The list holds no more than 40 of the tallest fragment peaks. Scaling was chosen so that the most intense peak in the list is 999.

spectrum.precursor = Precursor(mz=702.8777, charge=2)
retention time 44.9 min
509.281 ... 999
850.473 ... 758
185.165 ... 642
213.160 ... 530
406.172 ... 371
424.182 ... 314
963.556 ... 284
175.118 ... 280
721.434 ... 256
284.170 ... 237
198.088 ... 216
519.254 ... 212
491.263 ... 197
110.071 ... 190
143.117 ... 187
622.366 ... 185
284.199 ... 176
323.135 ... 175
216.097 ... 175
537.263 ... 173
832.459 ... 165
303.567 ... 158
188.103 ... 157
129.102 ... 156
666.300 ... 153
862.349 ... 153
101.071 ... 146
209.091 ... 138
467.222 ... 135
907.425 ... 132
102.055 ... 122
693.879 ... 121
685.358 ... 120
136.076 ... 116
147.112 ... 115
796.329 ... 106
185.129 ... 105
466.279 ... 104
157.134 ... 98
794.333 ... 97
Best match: EPNTIEVLPQHK
Match confidence: high, 99%
Not ruled out: none
Mods: none
Theoretical neutral mass: 1403.7409 Da
Precursor error: -0.0 ppm
Bonds covered: 7 of 11
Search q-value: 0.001
Protein match: Acyl-CoA dehydrogenase family member 11 (ACAD11, Q0P5G8)
Location: 8-19
Neutral mass: 1403.741 Da
Residues whose order the peaks leave open: E1-T4, P9-Q10
Matched peaks: Q immonium 101.071, a1 102.055, H immonium 110.071, y1-H2O 129.102, y1 147.112, internal-VL-CO 185.165, internal-NT-CO 188.103, internal-NT-H2O 198.088, b2-H2O 209.091, internal-VL 213.160, internal-NT 216.097, y2 284.170, b3-H2O 323.135, b4-H2O 424.182, y4 509.281, b5-H2O 537.263, y5 622.366, b6-H2O 666.300, y6 721.434, y7-H2O 832.459, y7 850.473, y8 963.556

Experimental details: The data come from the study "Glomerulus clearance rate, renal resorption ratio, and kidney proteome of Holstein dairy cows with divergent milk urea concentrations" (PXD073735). The sample material stems from Bos taurus. Experimental condition: strain: German Holstein; material: kidney cortex and medulla; medium: total mixed ration, 15% crude protein. Cleavage enzyme: trypsin. Instrument = Q Exactive HF.